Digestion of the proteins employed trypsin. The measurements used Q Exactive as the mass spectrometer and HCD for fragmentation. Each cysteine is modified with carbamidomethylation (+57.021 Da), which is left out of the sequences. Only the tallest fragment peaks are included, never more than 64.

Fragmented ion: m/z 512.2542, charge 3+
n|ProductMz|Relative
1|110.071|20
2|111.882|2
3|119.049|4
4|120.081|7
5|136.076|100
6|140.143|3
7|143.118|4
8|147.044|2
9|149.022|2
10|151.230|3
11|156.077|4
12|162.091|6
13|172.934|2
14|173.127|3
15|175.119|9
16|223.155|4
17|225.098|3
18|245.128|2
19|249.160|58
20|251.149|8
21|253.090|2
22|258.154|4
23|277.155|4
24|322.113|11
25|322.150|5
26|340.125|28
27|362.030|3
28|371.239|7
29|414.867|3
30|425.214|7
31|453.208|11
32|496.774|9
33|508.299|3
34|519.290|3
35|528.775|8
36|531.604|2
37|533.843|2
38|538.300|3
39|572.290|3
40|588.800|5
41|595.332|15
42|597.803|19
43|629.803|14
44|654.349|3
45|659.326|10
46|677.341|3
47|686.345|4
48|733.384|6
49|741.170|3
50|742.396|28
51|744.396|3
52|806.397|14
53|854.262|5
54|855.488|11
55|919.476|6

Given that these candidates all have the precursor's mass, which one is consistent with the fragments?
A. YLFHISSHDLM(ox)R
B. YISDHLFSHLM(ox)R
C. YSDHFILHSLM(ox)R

B (YISDHLFSHLM(ox)R).

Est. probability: 99%
Peak annotations:
| m/z | ion |
|---|---|
| 110.071 | immonium H |
| 120.081 | immonium F |
| 136.076 | immonium Y |
| 175.119 | y1 |
| 223.155 | int HL-CO |
| 225.098 | int SH |
| 249.160 | a2 |
| 251.149 | int HL |
| 253.090 | int DH |
| 258.154 | y2-CH4SO |
| 277.155 | b2 |
| 322.113 | int SDH-H2O |
| 322.150 | y2 |
| 340.125 | int SDH |
| 371.239 | y3-CH4SO |
| 453.208 | int ISDH |
| 496.774 | y8-CH4SO++ |
| 508.299 | y4-CH4SO |
| 528.775 | y8++ |
| 572.290 | y4 |
| 595.332 | y5-CH4SO |
| 597.803 | y10-CH4SO++ |
| 629.803 | y10++ |
| 654.349 | y11-CH4SO++ |
| 659.326 | y5 |
| 677.341 | y11-H2O++ |
| 686.345 | y11++ |
| 742.396 | y6-CH4SO |
| 806.397 | y6 |
| 855.488 | y7-CH4SO |
| 919.476 | y7 |